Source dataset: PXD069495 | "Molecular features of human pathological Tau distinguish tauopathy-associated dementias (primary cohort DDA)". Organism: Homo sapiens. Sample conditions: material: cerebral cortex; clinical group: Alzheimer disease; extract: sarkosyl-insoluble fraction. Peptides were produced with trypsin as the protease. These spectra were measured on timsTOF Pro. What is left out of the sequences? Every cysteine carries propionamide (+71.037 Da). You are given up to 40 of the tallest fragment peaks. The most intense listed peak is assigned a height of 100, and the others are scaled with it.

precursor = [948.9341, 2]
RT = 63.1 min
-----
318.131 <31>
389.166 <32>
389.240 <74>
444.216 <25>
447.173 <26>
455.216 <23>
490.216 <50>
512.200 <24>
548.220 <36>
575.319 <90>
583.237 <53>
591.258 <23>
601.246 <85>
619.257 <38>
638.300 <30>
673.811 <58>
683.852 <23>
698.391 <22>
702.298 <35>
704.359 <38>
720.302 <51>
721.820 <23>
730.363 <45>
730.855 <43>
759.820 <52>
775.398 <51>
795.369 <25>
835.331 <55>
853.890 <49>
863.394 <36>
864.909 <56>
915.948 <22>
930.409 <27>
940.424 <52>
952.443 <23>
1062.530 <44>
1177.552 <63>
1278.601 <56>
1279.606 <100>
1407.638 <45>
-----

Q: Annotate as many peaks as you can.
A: 389.240 = y3 +EIK, 575.319 = y4 +W, 704.359 = y5 +E, 775.398 = y6 +A, 1062.530 = y8 +IC, 1177.552 = y9 +D, 1278.601 = y10 +T, 1407.638 = y11 +E, 389.166 = b4, 490.216 = b5 +T, 619.257 = b6 +E, 720.302 = b7 +T, 835.331 = b8 +D, 853.890 = y14-H2O²⁺, 601.246 = b6-H2O, 702.298 = b7-H2O, 930.409 = b9-H2O, 591.258 = a6, 940.424 = p-NH3²⁺, 318.131 = int(SET), 447.173 = int(SETE)

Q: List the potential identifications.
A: TASETETDICAEWEIK - 0.99

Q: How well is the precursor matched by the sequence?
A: The computed m/z is 948.9302; the error is therefore +4.1 ppm.